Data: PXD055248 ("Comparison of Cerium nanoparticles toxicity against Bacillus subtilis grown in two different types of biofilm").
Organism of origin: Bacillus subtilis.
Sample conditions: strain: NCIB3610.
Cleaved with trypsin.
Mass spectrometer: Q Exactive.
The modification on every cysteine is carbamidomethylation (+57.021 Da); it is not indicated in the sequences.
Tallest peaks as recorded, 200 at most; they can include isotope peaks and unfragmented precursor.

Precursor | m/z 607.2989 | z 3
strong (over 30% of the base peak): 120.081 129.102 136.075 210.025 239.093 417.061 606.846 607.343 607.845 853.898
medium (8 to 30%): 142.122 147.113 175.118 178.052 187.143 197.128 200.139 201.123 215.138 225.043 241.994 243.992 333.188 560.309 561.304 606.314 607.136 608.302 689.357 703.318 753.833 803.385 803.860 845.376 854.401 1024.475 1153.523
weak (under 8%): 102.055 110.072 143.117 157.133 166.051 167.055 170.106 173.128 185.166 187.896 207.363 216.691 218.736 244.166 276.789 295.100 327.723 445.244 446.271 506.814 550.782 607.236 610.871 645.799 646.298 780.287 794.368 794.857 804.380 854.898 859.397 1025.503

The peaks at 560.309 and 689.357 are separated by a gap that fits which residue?
The residue matching the gap of 129.048 is glutamate (E), residue mass 129.043.

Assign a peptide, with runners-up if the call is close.
  ITVTDHESTFENIGTR (0.99)

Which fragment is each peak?
102.055: immonium E | 110.072: immonium H | 120.081: immonium F | 175.118: y1 | 187.143: a2 | 197.128: b2-18 | 215.138: b2 | 333.188: y3 | 446.271: y4 | 560.309: y5 | 645.799: y11^2 | 646.298: y11^2 iso1 | 689.357: y6 | 703.318: y12^2 | 753.833: y13^2 | 794.368: y14-18^2 | 794.857: y14-17^2 | 803.385: y14^2 | 845.376: y15-17^2 | 853.898: y15^2 | 854.401: y15^2 iso1 | 854.898: y15^2 iso2 | 1153.523: y10

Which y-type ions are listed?
y1, y3, y4, y5, y6, y10, y11, y12, y13, y14 and y15.

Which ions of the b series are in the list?
b2.

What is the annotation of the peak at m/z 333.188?
The peak at m/z 333.188 belongs to y3, i.e. the last 3 residues (GTR), charge 1+.

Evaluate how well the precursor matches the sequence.
The deviation from the calculated m/z of 607.2989 is 0.0 ppm.